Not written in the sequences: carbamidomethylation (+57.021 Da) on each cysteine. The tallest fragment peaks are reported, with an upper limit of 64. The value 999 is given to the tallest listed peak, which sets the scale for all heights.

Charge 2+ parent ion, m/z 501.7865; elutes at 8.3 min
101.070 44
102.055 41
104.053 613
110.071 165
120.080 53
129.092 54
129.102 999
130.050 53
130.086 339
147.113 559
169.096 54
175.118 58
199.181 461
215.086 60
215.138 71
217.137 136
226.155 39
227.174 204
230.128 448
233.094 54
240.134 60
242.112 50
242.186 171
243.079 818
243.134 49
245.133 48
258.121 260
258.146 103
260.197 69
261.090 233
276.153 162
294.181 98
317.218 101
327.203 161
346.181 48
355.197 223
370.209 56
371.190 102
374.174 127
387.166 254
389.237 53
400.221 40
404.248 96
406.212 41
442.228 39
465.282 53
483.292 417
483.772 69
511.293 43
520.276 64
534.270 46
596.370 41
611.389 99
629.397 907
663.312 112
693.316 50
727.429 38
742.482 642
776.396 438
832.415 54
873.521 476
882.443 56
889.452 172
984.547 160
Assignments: 102.055 (a1); 104.053 (immonium M); 129.102 (y1-H2O); 130.050 (b1); 130.086 (y1-NH3); 147.113 (y1); 217.137 (ML-CO internal); 226.155 (KP internal); 233.094 (a2); 240.134 (SGL-H2O internal); 242.112 (PSG internal); 242.186 (y2-H2O); 243.079 (b2-H2O); 245.133 (ML internal); 258.146 (SGL internal); 260.197 (y2); 261.090 (b2); 317.218 (y3); 346.181 (a3); 355.197 (PSGL internal); 370.209 (KPSG internal); 374.174 (b3); 404.248 (y4); 483.292 (y5-H2O); 611.389 (y6-H2O); 629.397 (y6); 742.482 (y7); 873.521 (y8)
Candidate: (ac)-SMLKPSGLK
Match probability: 99%
Modifications: acetylation on the N-terminus
Precursor mass error: +0.5 ppm
Share of listed intensity explained: 64%
Bond coverage: 7 of 8
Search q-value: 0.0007
Observed mass: 1001.558 Da

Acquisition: Sample conditions: material: cells. Cleaved with trypsin. The instrument was Orbitrap Fusion Lumos.